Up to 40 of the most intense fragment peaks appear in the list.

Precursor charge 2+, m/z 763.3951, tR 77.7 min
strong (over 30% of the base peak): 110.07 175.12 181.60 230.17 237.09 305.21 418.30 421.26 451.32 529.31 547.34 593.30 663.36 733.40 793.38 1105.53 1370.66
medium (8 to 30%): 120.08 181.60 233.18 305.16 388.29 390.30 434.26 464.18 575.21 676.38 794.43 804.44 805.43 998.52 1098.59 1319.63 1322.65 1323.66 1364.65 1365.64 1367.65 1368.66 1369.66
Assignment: [TMTpro]-T[Formyl]LADAEGDVFR
Probability: 0.90
Mods: a TMTpro tag on the N-terminus and formylation on T1 | Chemical formula: C60[13C]7H105N15[15N]2O23 | Calculated monoisotopic mass: 1524.7745 Da | Backbone bonds with an ion: 7 of 10 | Order not shown by the fragments: A3-D4, G7-D8, V9-F10
Peak identities:
y1: 175.12
y3: 421.26
y5: 593.30
y7: 793.38
b1: 434.26
b2: 547.34
b4: 733.40
b5: 804.44
b8: 1105.53
y2-NH3: 305.16
imm(F): 120.08
intact tag: 305.21

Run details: Sampled organism(s): Mus musculus. The sample: material: liver; mixed channels: liver from 8 mouse strains (129S1/SvImJ, A/J, C57BL/6J, CAST/EiJ, NOD/ShiLtJ, NZO/HlLtJ, PWK/PhJ, WSB/EiJ). Digest: trypsin. Mass spectrometer Orbitrap Eclipse, fragmentation HCD.